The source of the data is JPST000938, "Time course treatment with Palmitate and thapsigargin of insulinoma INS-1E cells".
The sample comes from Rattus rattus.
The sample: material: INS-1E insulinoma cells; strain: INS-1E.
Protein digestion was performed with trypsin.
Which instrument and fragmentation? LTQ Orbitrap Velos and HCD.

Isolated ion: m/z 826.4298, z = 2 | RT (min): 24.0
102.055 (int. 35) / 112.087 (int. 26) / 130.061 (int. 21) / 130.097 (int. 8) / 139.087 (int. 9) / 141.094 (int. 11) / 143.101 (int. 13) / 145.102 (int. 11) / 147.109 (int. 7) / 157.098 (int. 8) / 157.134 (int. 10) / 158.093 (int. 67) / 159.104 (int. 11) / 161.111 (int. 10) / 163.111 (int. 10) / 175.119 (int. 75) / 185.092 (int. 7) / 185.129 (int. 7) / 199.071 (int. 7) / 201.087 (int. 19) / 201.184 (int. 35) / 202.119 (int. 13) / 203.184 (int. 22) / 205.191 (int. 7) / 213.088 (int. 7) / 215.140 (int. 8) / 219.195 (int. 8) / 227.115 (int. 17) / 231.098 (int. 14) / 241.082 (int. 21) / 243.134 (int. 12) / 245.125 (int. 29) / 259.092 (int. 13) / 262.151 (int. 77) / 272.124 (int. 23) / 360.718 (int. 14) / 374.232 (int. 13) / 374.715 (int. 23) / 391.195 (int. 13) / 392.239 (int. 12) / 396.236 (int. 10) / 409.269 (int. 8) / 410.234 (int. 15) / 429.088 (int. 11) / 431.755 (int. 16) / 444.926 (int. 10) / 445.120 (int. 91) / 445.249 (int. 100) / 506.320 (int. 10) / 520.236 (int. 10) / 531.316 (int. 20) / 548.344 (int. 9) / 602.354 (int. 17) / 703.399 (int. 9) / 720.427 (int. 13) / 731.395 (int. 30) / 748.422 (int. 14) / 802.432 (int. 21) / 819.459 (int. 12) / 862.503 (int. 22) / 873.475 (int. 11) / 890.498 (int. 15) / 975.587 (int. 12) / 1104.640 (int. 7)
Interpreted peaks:
| m/z | ion |
|---|---|
| 175.119 | y1 |
| 262.151 | y2 |
| 391.195 | y3 |
| 520.236 | y4 |
| 392.239 | b1 |
| 548.344 | b2 |
| 748.422 | b4 |
| 819.459 | b5 |
| 890.498 | b6 |
| 158.093 | y1-NH3 |
| 245.125 | y2-NH3 |
| 531.316 | b2-NH3 |
| 602.354 | b3-NH3 |
| 731.395 | b4-NH3 |
| 802.432 | b5-NH3 |
| 873.475 | b6-NH3 |
| 720.427 | a4 |
| 862.503 | a6 |
| 272.124 | int. AEA |
| 102.055 | immonium E |
| 112.087 | immonium R-NH3 |
First choice: [+304.2054]-SRAEAALEEESR (0.99)
Mods: an iTRAQ 8-plex tag on the N-terminus
Elemental formula: C60[13C]7H114N21[15N]O26
Precursor mass error: -1.8 ppm
Precursor neutral mass: 1650.845 Da
Order not fixed by the main ion series: A3-E4, L7-E8